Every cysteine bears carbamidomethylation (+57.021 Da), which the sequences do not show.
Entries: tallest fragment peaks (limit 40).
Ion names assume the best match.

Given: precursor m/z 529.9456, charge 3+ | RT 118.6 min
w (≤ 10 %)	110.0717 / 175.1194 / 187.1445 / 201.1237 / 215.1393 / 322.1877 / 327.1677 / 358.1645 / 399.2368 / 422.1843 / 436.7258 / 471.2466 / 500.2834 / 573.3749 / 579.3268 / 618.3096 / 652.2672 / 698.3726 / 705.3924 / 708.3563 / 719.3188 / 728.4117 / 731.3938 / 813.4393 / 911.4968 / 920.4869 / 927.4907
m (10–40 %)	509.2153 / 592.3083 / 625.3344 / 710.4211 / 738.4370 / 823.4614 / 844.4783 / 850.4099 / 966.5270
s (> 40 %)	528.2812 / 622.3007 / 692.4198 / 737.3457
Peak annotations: 175.12 y1; 422.18 y3; 509.22 y4; 622.30 y5; 850.41 y7; 399.24 b3; 528.28 b4; 625.33 b5; 966.53 b8; 719.32 y6-H2O; 500.28 a4
Peptide: RLEEPLLDLSCSR
Probability correct: 0.99
PTMs: only the fixed ones
Formula: C66H114N20O23S
Theoretical neutral mass: 1586.8086 Da
Precursor mass error: +4.0 ppm
Bonds covered: 8 of 12
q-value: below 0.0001
Protein's organism: Toxoplasma gondii

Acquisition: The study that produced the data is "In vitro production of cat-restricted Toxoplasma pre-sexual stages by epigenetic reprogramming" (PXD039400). Species listed for the study: Homo sapiens and Toxoplasma gondii RH. Sample details: strain: RH AP2XII-1 mAID / AP2XI-2 mAID; material: infected human foreskin fibroblast cells; genotype: AP2XII-1 and AP2XI-2 conditional double knockdown (auxin-inducible degron); treatment: indole-3-acetic acid (AP2 depletion); time: 48 h; medium: DMEM with 10% fetal bovine serum. Protease: trypsin. The measurements were made on Q Exactive HF.